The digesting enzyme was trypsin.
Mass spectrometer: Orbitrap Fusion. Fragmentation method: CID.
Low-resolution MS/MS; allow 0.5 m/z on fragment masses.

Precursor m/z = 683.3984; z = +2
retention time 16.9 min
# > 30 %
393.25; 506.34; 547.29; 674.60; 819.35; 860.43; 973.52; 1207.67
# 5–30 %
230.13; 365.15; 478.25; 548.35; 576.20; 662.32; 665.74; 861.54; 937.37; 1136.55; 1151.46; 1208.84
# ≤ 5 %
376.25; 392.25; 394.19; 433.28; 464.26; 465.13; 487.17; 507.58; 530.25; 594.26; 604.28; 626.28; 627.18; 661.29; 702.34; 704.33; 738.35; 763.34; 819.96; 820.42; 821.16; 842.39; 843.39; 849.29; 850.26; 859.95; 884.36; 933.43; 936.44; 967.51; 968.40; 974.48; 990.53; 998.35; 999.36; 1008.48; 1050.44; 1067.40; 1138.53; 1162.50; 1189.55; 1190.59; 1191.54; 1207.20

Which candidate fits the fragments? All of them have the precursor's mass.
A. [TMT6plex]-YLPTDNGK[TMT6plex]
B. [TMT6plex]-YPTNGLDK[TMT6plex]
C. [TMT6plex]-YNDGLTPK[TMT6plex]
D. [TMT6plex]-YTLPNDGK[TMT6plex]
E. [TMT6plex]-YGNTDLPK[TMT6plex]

Select A ([TMT6plex]-YLPTDNGK[TMT6plex]).

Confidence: 99%
Identified fragments: y1 at 376.25 | y2 at 433.28 | y3 at 547.29 | y4 at 662.32 | y5 at 763.34 | y6 at 860.43 | y7 at 973.52 | b1 at 393.25 | b2 at 506.34 | b4 at 704.33 | b5 at 819.35 | b6 at 933.43 | b7 at 990.53 | y6-H2O at 842.39 | y6-NH3 at 843.39 | a1 at 365.15 | a2 at 478.25 | parent-H2O²⁺ at 674.60 | b1 iso1 at 394.19 | y3 iso1 at 548.35 | y6 iso1 at 861.54 | y7 iso1 at 974.48